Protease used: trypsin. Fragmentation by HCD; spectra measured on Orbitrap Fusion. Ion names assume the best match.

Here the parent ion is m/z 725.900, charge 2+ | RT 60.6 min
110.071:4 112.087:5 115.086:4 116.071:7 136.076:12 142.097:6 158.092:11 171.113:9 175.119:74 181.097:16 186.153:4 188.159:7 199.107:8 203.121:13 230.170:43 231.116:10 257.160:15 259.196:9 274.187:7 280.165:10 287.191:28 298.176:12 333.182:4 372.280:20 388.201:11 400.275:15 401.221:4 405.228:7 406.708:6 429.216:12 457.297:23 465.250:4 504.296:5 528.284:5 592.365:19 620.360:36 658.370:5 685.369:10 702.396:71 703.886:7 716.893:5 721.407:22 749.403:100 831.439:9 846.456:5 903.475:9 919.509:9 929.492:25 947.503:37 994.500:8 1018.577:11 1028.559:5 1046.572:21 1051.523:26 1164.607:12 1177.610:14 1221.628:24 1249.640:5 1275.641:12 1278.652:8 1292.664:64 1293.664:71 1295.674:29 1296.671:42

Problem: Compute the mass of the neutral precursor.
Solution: 1449.785 Da, where the mass equals 2 times (m/z − 1.00728).

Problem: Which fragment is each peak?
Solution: 175.119 y1 | 274.187 y2 | 405.228 y3 | 504.296 y4 | 702.396 y6 | 831.439 y7 | 994.500 y8 | 1051.523 y9 | 1164.607 y10 | 287.191 b1 | 400.275 b2 | 457.297 b3 | 620.360 b4 | 749.403 b5 | 846.456 b6 | 947.503 b7 | 1046.572 b8 | 1177.610 b9 | 158.092 y1-17 | 257.160 y2-17 | 388.201 y3-17 | 685.369 y6-17 | 929.492 b7-18 | 1028.559 b8-18 | 259.196 a1 | 372.280 a2 | 592.365 a4 | 721.407 a5 | 919.509 a7 | 1018.577 a8 | 716.893 precursor-18^2+ | 171.113 internal-LG | 181.097 internal-PT-18 | 199.107 internal-PT | 203.121 internal-VM-28 | 231.116 internal-VM | 280.165 internal-PTV-18 | 298.176 internal-PTV | 429.216 internal-PTVM | 528.284 internal-PTVMV | 112.087 imm R-17 | 136.076 imm Y | 230.170 cleaved tag

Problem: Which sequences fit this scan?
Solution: [TMT6plex]-GLGYEPTVMVR
Match confidence: 99%
Alternatives: n/a

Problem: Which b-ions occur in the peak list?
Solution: b1, b2, b3, b4, b5, b6, b7, b8 and b9.